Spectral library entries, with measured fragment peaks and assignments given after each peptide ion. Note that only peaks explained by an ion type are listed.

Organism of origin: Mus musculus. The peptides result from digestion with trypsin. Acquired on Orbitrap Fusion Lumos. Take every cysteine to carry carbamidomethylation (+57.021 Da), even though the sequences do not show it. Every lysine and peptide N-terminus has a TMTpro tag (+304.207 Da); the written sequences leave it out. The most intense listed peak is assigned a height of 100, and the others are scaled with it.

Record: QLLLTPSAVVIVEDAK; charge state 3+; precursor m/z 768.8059
157.097	2	int. PS-CO
167.081	8	int. PS-H2O
185.092	4	int. PS
185.165	5	int. VI-CO
197.128	2	int. LT-H2O
199.107	2	int. TP
213.159	3	int. VI
215.139	2	int. LT
238.118	18	int. PSA-H2O
256.129	11	int. PSA
305.214	7	intact tag
355.197	10	int. PSAV
433.272	10	b1
451.319	26	y1
454.265	4	int. PSAVV
522.356	19	y2
546.357	18	b2
620.357	8	y3-NH3
631.445	2	a3
637.383	17	y3
659.440	42	b3
744.528	2	a4
748.415	4	y4-H2O
766.425	19	y4
772.524	54	b4
845.576	4	a5
855.561	17	b5-H2O
865.493	15	y5
873.571	100	b5
952.614	4	b6-H2O
978.576	9	y6
1039.646	7	b7-H2O
1057.655	5	b7
1077.646	2	y7
1110.682	15	b8-H2O
1128.691	9	b8
1209.750	2	b9-H2O
1227.760	8	b9
1326.828	2	b10
Match confidence: confident